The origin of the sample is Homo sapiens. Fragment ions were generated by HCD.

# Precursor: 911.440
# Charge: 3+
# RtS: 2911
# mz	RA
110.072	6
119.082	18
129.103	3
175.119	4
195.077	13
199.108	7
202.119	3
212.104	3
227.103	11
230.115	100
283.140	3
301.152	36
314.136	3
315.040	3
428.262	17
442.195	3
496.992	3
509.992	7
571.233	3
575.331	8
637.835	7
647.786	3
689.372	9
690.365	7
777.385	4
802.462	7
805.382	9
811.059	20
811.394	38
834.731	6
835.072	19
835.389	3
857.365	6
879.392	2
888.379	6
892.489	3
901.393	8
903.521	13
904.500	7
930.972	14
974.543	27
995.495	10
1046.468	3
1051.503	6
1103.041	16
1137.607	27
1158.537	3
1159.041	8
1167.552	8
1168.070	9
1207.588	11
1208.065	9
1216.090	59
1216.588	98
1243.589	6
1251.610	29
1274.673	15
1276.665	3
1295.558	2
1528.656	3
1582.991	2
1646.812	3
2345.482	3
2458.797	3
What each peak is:
| m/z | ion |
|---|---|
| 175.12 | y1 |
| 428.26 | y4 |
| 575.33 | y5 |
| 689.37 | y6 |
| 802.46 | y7 |
| 903.52 | y8 |
| 974.54 | y9 |
| 1137.61 | y10 |
| 1274.67 | y11 |
| 637.84 | y11^2 |
| 930.97 | y16^2 |
| 995.50 | y17^2 |
| 1103.04 | y19^2 |
| 1167.55 | y20^2 |
| 1216.09 | y21^2 |
| 811.06 | y21^3 |
| 1251.61 | y22^2 |
| 230.12 | b2 |
| 301.15 | b3 |
| 879.39 | b15^2 |
| 1158.54 | y20-H2O^2 |
| 1159.04 | y20-NH3^2 |
| 1207.59 | y21-NH3^2 |
| 212.10 | b2-H2O |
| 283.14 | b3-H2O |
| 202.12 | a2 |
| 199.11 | internal PE-CO |
| 227.10 | internal PE |
| 314.14 | internal PES |
| 442.20 | internal PESQ |
| 110.07 | imm. H |
| 811.39 | y21^3 isotope |
| 1216.59 | y21^2 isotope |
Candidate: TQAPESQESQEELHYATLNFPGVR via the M+1 peak
Certainty: 90%
Other contenders: none
Modified residues: none | Elemental formula: C118H179N33O42 | Calculated mass: 2730.2885 Da | Share of listed intensity explained: 78% | From protein: Sialic acid-binding Ig-like lectin 10 (SIGLEC10, Q96LC7) | Residues: 653-676 | Protein's organism: Homo sapiens | Observed mass: 2731.298 Da (M+1 peak) | Order not shown by the fragments: T1-Q2, S6-Q7, S9-L13, P21-V23